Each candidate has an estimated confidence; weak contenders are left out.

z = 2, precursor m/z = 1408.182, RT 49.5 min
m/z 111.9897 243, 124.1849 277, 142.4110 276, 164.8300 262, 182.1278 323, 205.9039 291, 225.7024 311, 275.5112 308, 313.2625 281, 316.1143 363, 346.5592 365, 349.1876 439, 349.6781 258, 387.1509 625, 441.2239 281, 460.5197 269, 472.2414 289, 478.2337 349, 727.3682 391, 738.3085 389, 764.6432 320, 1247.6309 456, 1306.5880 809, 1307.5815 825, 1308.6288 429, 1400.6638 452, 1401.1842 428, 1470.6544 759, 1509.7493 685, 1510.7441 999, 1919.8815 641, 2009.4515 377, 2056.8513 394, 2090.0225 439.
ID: ADEALNIGLVNHVYPQETLMEEAMK
Estimated probability: 90%
Observed mass: 2814.349 Da
Identified fragments:
316.1143	b3
349.1876	y3
387.1509	b4
478.2337	y4
727.3682	b7
738.3085	y6
1247.6309	b12
1306.5880	y11
1307.5815	y11 iso1
1509.7493	b14
1510.7441	b14 iso1

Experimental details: Digested with trypsin. Peptides were fragmented with HCD and the spectra were recorded on Q Exactive HF.